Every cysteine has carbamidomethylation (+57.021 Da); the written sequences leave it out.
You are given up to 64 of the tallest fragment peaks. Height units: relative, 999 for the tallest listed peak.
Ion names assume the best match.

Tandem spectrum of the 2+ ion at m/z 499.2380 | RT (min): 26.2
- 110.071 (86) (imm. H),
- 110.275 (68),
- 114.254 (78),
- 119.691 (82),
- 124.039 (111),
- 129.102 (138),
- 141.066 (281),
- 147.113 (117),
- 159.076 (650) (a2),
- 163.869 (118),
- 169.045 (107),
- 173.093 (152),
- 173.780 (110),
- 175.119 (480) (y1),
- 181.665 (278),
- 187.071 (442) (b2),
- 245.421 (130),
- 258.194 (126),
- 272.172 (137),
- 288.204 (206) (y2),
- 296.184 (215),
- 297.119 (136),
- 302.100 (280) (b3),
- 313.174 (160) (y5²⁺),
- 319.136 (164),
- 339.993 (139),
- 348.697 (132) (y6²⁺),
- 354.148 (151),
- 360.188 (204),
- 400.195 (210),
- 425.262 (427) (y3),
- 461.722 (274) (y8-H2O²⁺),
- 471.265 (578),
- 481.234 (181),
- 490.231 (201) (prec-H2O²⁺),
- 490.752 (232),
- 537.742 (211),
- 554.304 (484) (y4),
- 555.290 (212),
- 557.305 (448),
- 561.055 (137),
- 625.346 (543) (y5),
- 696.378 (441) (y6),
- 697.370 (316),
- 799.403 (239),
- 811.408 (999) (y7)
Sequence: GEDAAEHLR
Chance of being right: 99%
Modifications: none | Monoisotopic mass: 996.4625 Da | Mass error: -1.0 ppm | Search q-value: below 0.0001 | Organism: Mycobacterium tuberculosis | Neutral mass: 996.461 Da | Order taken from the database: G1-E2

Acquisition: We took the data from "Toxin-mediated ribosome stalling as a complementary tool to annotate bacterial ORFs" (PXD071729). The sample was prepared from Mycobacterium tuberculosis H37Rv. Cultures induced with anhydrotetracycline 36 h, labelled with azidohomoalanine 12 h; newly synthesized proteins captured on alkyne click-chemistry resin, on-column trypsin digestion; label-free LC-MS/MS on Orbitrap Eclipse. Protease: trypsin. Spectra were acquired on Orbitrap Eclipse.